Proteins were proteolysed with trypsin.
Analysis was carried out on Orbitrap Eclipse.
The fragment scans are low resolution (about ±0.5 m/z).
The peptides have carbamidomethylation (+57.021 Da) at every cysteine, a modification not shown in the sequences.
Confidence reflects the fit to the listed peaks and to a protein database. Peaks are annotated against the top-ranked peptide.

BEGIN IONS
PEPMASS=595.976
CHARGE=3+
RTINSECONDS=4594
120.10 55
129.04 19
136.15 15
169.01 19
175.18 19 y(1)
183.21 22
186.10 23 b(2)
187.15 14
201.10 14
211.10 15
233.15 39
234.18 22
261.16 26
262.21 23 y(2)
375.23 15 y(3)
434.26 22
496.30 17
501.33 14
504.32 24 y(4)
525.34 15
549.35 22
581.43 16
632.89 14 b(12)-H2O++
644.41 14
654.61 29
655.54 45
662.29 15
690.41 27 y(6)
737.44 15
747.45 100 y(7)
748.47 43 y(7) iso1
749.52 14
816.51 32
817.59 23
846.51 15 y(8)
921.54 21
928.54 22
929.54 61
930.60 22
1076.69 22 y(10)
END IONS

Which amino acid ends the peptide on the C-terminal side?
Arginine, i.e. R.

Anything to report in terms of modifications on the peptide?
No reportable modification.

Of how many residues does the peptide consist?
16 residues in total.

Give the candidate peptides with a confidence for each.
* GQPLWQETVGSVELSR | 0.99